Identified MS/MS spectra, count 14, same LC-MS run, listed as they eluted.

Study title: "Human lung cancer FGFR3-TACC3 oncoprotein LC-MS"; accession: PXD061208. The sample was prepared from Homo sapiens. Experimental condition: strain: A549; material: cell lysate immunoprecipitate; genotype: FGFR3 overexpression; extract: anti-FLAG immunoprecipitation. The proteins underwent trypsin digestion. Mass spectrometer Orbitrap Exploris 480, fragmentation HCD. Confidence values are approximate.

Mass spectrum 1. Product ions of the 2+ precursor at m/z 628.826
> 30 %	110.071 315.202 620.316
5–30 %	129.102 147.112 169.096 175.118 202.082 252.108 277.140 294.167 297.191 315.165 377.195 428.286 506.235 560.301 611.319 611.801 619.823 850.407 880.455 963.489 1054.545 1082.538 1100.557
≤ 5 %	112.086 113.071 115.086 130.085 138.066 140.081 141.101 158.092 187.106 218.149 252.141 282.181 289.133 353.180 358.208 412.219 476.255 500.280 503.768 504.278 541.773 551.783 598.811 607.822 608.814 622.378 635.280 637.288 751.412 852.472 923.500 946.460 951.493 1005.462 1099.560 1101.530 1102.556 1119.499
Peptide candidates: {"HRISKEEAMR": 0.99}
Modifications: none
Elemental formula: C51H89N19O16S
Bond coverage: 8 of 9
Interpreted peaks: 620.316 (p-NH3++), 110.071 (immonium H), 175.118 (y1), 963.489 (y8), 277.140 (b2-NH3), 377.195 (y3), 294.167 (b2), 619.823 (p-H2O++), 506.235 (y4), 1082.538 (b9), 880.455 (b7), 850.407 (y7), 560.301 (y9++), 1054.545 (a9), 1102.556 (y9-NH3), 476.255 (b8++), 551.783 (y9-NH3++), 112.086 (immonium R-NH3), 751.412 (b6), 951.493 (b8), 158.092 (y1-NH3), 635.280 (y5), 622.378 (b5), 923.500 (a8), 852.472 (a7), 289.133 (y2-NH3), 541.773 (b9++), 946.460 (y8-NH3)

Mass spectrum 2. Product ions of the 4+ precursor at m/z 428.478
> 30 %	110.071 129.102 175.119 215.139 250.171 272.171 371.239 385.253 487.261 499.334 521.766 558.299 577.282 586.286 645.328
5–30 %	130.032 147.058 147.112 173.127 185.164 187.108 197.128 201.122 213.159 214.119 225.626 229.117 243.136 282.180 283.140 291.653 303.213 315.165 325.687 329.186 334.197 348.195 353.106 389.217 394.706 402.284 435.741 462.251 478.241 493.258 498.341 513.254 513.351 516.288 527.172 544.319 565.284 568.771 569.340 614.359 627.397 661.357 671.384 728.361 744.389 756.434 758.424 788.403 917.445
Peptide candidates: {"KASAHSIVEC[+71.0371]DPVRK": 0.90}
Interpreted peaks: 499.334 (y4), 250.171 (y4++), 129.102 (y1-H2O), 385.253 (y3-NH3), 110.071 (immonium H), 402.284 (y3), 788.403 (y6), 389.217 (b8-NH3++), 614.359 (y5), 348.195 (b7++), 917.445 (y7), 291.653 (b6++), 147.112 (y1), 283.140 (b6-NH3++), 303.213 (y2), 394.706 (y6++), 478.241 (b5-NH3), 462.251 (b9++)

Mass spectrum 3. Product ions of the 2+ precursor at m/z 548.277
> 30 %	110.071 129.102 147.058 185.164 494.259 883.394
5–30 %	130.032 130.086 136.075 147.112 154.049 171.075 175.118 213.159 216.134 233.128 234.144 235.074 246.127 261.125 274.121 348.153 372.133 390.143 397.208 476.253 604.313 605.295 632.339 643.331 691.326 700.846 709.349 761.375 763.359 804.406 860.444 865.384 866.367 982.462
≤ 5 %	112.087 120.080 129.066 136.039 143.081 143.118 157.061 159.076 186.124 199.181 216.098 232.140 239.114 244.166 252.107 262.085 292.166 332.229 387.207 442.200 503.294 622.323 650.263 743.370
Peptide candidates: {"IVC[+71.0371]SQPYSK": 0.90}
Interpreted peaks: 494.259 (y4), 185.164 (a2), 883.394 (y7), 129.102 (y1-H2O), 709.349 (y6), 147.112 (y1), 213.159 (b2), 234.144 (y2), 136.075 (immonium Y), 130.086 (y1-NH3), 982.462 (y8), 390.143 (int. C[+71.0371]SQ), 605.295 (y5-NH3), 372.133 (int. C[+71.0371]SQ-H2O), 348.153 (int. PYS), 476.253 (y4-H2O), 246.127 (int. VC[+71.0371]-CO), 233.128 (int. PY-CO), 274.121 (int. VC[+71.0371]), 216.134 (y2-H2O), 865.384 (y7-H2O), 397.208 (y3), 261.125 (int. PY), 866.367 (y7-NH3), 442.200 (y7++), 262.085 (int. C[+71.0371]S), 622.323 (y5), 387.207 (b3), 216.098 (int. SQ)

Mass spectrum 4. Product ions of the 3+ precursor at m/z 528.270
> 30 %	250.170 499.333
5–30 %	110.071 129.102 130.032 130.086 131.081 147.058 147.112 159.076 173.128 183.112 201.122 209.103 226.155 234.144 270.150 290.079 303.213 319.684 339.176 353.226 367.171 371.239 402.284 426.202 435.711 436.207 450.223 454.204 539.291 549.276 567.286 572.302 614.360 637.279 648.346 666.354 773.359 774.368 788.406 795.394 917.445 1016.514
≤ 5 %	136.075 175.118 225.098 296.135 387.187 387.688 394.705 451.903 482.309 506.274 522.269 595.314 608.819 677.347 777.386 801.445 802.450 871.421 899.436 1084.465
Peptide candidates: {"ASAHSIVEC[+71.0371]DPVRK": 0.90}
Interpreted peaks: 499.333 (y4), 250.170 (y4++), 110.071 (immonium H), 549.276 (b6-H2O), 567.286 (b6), 788.406 (y6), 129.102 (y1-H2O), 666.354 (b7), 614.360 (y5), 454.204 (b5), 795.394 (b8), 917.445 (y7), 147.112 (y1), 367.171 (b4), 339.176 (a4), 539.291 (a6), 209.103 (int. AH), 1016.514 (y8), 173.128 (int. SI-CO), 159.076 (b2), 201.122 (int. SI), 353.226 (int. PVR), 131.081 (a2), 648.346 (b7-H2O), 130.086 (y1-NH3), 402.284 (y3), 290.079 (int. C[+71.0371]D), 183.112 (int. SI-H2O), 450.223 (y7-H2O++), 303.213 (y2), 296.135 (int. SAH), 899.436 (y7-H2O), 451.903 (y11+++), 394.705 (y6++), 482.309 (y4-NH3), 225.098 (int. HS), 1084.465 (b10), 608.819 (y10++), 777.386 (b8-H2O), 522.269 (p-H2O+++), 677.347 (y11++)

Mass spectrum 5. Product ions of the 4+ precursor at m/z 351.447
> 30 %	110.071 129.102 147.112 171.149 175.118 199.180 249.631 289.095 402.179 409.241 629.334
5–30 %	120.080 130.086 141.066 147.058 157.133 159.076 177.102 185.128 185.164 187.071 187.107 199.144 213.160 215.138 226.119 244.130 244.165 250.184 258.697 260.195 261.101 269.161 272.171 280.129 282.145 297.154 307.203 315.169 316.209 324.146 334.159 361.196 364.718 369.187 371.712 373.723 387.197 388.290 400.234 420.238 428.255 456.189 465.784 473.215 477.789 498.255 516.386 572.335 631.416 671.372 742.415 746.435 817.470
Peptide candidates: {"NC[+71.0371]LALADDKKLK": 0.90}
Interpreted peaks: 129.102 (y1-H2O), 409.241 (y7++), 289.095 (b2), 402.179 (b3), 147.112 (y1), 130.086 (y1-NH3), 316.209 (y5++), 373.723 (y6++), 473.215 (b4), 400.234 (y7-H2O++), 746.435 (y6), 516.386 (y4), 261.101 (a2), 817.470 (y7), 260.195 (y2), 631.416 (y5), 388.290 (y3), 307.203 (y5-H2O++), 364.718 (y6-H2O++), 456.189 (b4-NH3), 258.697 (y4++), 465.784 (y8++), 250.184 (y4-NH3++)

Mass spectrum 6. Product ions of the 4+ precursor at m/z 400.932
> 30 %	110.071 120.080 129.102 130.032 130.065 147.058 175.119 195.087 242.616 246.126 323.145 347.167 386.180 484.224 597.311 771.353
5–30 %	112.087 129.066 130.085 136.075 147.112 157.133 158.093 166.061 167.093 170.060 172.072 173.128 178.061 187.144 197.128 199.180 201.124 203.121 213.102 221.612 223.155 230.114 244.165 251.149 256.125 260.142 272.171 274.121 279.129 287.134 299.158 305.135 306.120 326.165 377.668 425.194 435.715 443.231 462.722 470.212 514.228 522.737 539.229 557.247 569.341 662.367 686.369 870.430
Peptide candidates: {"GHQFSC[+71.0371]VC[+71.0371]LHGDR": 0.90}
Interpreted peaks: 120.080 (immonium F), 110.071 (immonium H), 484.224 (y4), 195.087 (b2), 771.353 (y6), 386.180 (y6++), 175.119 (y1), 323.145 (b3), 347.167 (y3), 597.311 (y5), 242.616 (y4++), 246.126 (int. C[+71.0371]V-CO), 435.715 (y7++), 470.212 (b4), 274.121 (int. C[+71.0371]V), 251.149 (int. LH), 299.158 (y5++), 539.229 (b5-H2O), 522.737 (y8++), 377.668 (y6-NH3++), 305.135 (b3-H2O), 425.194 (int. C[+71.0371]LH), 557.247 (b5), 870.430 (y7), 514.228 (y8-NH3++), 306.120 (b3-NH3), 167.093 (a2), 158.093 (y1-NH3), 279.129 (b5++), 112.087 (immonium R-NH3), 223.155 (int. LH-CO)

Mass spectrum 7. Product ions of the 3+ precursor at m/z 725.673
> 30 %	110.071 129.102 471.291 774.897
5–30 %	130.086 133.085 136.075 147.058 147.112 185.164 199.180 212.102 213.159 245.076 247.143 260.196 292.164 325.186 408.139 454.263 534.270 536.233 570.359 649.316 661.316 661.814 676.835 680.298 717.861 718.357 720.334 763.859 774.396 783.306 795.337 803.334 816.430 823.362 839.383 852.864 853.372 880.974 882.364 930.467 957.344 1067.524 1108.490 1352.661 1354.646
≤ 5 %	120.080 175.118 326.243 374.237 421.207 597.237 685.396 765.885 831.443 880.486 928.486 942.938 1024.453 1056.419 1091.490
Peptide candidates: {"KYEDIC[+71.0371]PSTHNMDVPNIK": 0.90}
Interpreted peaks: 129.102 (y1-H2O), 471.291 (y4), 110.071 (immonium H), 147.112 (y1), 212.102 (int. PN), 803.334 (b13++), 570.359 (y5), 136.075 (immonium Y), 130.086 (y1-NH3), 408.139 (int. YED), 930.467 (y8), 1352.661 (y12), 260.196 (y2), 676.835 (y12++), 853.372 (b14++ isotope), 649.316 (b5), 852.864 (b14++), 823.362 (b6), 292.164 (b2), 325.186 (int. PNI), 763.859 (y13++), 536.233 (b4), 680.298 (b11++), 534.270 (y9++), 1067.524 (y9), 816.430 (y7), 1108.490 (b9), 245.076 (int. ED), 454.263 (y4-NH3), 374.237 (y3), 421.207 (b3)

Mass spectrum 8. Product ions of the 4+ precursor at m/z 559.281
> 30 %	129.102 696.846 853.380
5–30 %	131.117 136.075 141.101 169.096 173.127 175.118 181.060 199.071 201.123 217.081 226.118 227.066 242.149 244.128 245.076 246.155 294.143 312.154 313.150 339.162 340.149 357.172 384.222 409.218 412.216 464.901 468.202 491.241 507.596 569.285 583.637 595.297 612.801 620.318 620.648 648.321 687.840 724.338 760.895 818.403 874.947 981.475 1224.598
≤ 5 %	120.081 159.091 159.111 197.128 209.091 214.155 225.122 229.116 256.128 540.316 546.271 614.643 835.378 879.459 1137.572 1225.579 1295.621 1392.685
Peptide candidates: {"EDLQLDKPASGVKEEWYAR": 0.99}
Modifications: none
Elemental formula: C99H152N26O33
Bond coverage: 15 of 18
Interpreted peaks: 696.846 (y12++), 853.380 (y6), 612.801 (y10++), 981.475 (y7), 724.338 (y5), 595.297 (y4), 648.321 (y11++), 340.149 (b3-H2O), 242.149 (int. LQ), 245.076 (b2), 409.218 (y3), 175.118 (y1), 244.128 (int. DK), 201.123 (int. DL-CO), 491.241 (y7++), 227.066 (b2-H2O), 818.403 (y14++), 760.895 (y13++), 687.840 (y12-H2O++), 1224.598 (y10), 141.101 (int. PA-CO), 412.216 (int. DKPA), 569.285 (y9++), 583.637 (y15+++), 169.096 (int. PA), 468.202 (b4-H2O), 136.075 (immonium Y), 217.081 (a2), 246.155 (y2), 464.901 (y12+++), 313.150 (int. PASG), 507.596 (y13+++), 384.222 (int. KPAS), 874.947 (y15++), 159.091 (immonium W), 214.155 (int. LQ-CO), 1137.572 (y9), 1392.685 (y12), 229.116 (int. DL), 540.316 (int. PASGVK), 1295.621 (y11), 256.128 (int. PAS), 835.378 (y6-H2O)

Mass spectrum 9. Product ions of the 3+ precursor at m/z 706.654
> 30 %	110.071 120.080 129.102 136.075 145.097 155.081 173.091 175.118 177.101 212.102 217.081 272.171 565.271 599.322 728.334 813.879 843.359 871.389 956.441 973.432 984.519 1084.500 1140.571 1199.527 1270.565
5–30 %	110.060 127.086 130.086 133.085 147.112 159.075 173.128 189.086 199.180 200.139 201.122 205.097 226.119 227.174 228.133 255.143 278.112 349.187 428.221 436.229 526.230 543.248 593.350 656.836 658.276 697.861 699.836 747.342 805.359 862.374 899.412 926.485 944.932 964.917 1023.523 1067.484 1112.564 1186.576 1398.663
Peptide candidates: {"ATGFDGGNKADQLDYENFR": 0.99}
Modifications: none
Elemental formula: C91H132N26O33
Bond coverage: 14 of 18
Interpreted peaks: 120.080 (immonium F), 843.359 (y6), 728.334 (y5), 145.097 (a2), 1270.565 (y10), 212.102 (b3-H2O), 173.091 (b2), 1199.527 (y9), 956.441 (y7), 175.118 (y1), 136.075 (immonium Y), 871.389 (y15++), 177.101 (int. GF-CO), 813.879 (y14++), 155.081 (b2-H2O), 973.432 (y17++), 1084.500 (y8), 565.271 (y4), 200.139 (int. KA), 436.229 (y3), 1067.484 (y8-NH3), 699.836 (y11++), 805.359 (y14-NH3++), 964.917 (y17-NH3++), 205.097 (int. GF), 944.932 (y16++), 159.075 (int. TG), 1398.663 (y11)

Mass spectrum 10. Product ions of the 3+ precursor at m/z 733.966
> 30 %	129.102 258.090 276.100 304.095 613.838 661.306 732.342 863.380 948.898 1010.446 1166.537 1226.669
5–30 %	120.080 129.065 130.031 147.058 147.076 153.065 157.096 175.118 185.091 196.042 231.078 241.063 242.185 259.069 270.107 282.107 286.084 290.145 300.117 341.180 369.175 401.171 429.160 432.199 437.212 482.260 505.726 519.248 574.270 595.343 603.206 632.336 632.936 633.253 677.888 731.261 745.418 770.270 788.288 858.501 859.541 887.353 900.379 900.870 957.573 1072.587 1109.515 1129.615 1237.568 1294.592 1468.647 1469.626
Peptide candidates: {"EC[+71.0371]PSDEC[+71.0371]GAGVFMASHFDR": 0.90}
Interpreted peaks: 129.102 (int. GV-CO), 1010.446 (y8), 276.100 (a2), 732.342 (y6), 863.380 (y7), 1166.537 (y10), 304.095 (b2), 661.306 (y5), 948.898 (y17++), 1294.592 (y12), 286.084 (b2-H2O), 175.118 (y1), 129.065 (int. GA), 120.080 (immonium F), 429.160 (int. PSDE), 300.117 (int. PSD), 574.270 (y4), 437.212 (y3), 1468.647 (y13), 157.096 (int. GV), 1237.568 (y11), 282.107 (int. PSD-H2O), 603.206 (b5), 1109.515 (y9), 185.091 (int. PS), 632.936 (y17+++), 505.726 (y8++), 900.379 (y16++), 432.199 (y7++), 290.145 (y2)

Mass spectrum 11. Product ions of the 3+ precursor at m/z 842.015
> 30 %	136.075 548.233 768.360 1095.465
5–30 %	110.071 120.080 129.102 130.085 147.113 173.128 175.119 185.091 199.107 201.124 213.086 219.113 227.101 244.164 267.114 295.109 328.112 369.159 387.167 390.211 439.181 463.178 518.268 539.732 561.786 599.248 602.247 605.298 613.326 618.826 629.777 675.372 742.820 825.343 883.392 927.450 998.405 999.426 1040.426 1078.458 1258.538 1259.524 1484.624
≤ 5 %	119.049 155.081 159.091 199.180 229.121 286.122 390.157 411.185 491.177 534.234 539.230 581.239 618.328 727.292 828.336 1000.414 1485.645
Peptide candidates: {"YMFPMGTPDPEYPDDYSQGGTR": 0.99}
Modifications: none
Elemental formula: C111H154N26O38S2
Bond coverage: 14 of 21
Interpreted peaks: 1095.465 (y10), 136.075 (immonium Y), 548.233 (y10++), 768.360 (y7), 883.392 (y8), 998.405 (y9), 227.101 (int. PE), 605.298 (y6), 120.080 (immonium F), 295.109 (b2), 213.086 (int. PD), 267.114 (a2), 328.112 (int. PDD), 1258.538 (y11), 599.248 (int. PMGTPD), 175.119 (y1), 387.167 (int. PMGT), 390.211 (y4), 439.181 (int. PDPE), 185.091 (int. PD-CO), 518.268 (y5), 199.107 (int. TP), 602.247 (int. PDPEY), 742.820 (y13++), 1078.458 (y10-NH3), 1484.624 (y13), 539.732 (y10-NH3++), 629.777 (y11++), 1040.426 (b9), 491.177 (int. YPDD), 828.336 (b7), 411.185 (int. TPDP), 539.230 (b4), 727.292 (b6), 286.122 (int. PMG)

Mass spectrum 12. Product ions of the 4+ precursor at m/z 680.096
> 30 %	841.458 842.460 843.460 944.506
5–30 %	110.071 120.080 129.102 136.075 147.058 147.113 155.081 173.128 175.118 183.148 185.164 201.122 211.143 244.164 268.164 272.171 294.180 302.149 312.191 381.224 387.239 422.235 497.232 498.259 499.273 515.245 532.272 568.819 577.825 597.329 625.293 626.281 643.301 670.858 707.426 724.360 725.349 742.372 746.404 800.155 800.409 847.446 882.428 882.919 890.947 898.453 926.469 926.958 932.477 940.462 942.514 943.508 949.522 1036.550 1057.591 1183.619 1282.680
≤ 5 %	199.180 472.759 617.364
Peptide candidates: {"QTVADQVLVGSYC[+71.0371]VFSNQGGLVHPK": 0.90}
Interpreted peaks: 1183.619 (y11), 244.164 (y2), 120.080 (immonium F), 643.301 (b6), 136.075 (immonium Y), 1036.550 (y10), 742.372 (b7), 625.293 (b6-H2O), 724.360 (b7-H2O), 725.349 (b7-NH3), 110.071 (immonium H), 129.102 (y1-H2O), 381.224 (y3), 1282.680 (y12), 626.281 (b6-NH3), 949.522 (y9), 515.245 (b5), 497.232 (b5-H2O), 147.113 (y1), 882.428 (y16++)

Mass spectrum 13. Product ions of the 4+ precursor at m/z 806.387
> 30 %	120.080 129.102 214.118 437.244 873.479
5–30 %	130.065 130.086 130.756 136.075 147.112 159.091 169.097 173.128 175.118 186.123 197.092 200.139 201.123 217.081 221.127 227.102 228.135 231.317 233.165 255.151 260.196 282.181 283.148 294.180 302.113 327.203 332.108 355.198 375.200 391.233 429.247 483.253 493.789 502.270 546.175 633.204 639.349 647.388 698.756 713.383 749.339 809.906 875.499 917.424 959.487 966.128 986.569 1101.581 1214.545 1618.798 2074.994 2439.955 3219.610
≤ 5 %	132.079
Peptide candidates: {"VNLFTDFDKYM(ox)TISDEWDIPEKQPFK": 0.90}
Modifications: oxidation on M11
Elemental formula: C149H216N32O46S
Bond coverage: 10 of 25
Interpreted peaks: 214.118 (b2), 873.479 (y7), 437.244 (y7++), 120.080 (immonium F), 129.102 (y1-H2O), 391.233 (y3), 327.203 (b3), 159.091 (immonium W), 173.128 (int. IS-CO), 197.092 (b2-NH3), 1101.581 (y9), 483.253 (int. PEKQ), 200.139 (int. NL-CO), 147.112 (y1), 136.075 (immonium Y), 355.198 (int. PEK), 201.123 (int. IS), 227.102 (int. PE), 986.569 (y8), 186.123 (a2), 493.789 (y8++), 647.388 (y5), 332.108 (int. SDE), 294.180 (y2), 228.135 (int. NL), 217.081 (int. TD), 1618.798 (y13), 302.113 (int. WD), 502.270 (y4-NH3), 130.086 (y1-NH3), 375.200 (int. NLF), 966.128 (y23+++)

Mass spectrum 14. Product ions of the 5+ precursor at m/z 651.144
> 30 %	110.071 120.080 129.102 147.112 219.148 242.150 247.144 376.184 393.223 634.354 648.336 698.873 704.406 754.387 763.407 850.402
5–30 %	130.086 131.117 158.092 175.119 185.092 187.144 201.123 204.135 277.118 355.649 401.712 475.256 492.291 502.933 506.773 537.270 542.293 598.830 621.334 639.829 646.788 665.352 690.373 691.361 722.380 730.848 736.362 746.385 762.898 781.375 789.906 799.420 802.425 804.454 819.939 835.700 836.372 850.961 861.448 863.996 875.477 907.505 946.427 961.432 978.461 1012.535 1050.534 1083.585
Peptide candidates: {"LQNALNEQRVEFATLQEALAHALTEKEGK": 0.90}
Modifications: none
Elemental formula: C141H231N41O47
Bond coverage: 13 of 28
Interpreted peaks: 120.080 (immonium F), 754.387 (y14-NH3++), 110.071 (immonium H), 698.873 (y13++), 242.150 (b2), 634.354 (y12++), 129.102 (y1-H2O), 147.112 (y1), 763.407 (y14++ isotope), 648.336 (b11++), 875.477 (y8), 762.898 (y14++), 130.086 (y1-NH3), 861.448 (y16-NH3++), 506.773 (y9++), 1012.535 (y9), 204.135 (y2), 691.361 (y6), 804.454 (y7), 277.118 (int. EF), 542.293 (y10++), 690.373 (y13-NH3++), 598.830 (y11++), 1083.585 (y10), 639.829 (b11-NH3++), 1050.534 (b9-NH3)
Probable co-eluting peptide: VFEVSLADLQNDEVAFR (3+), giving 175.119 (y1), 247.144 (b2), 376.184 (b3), 393.223 (y3), 475.256 (b4), 492.291 (y4), 621.334 (y5), 736.362 (y6), 850.402 (y7), 978.461 (y8)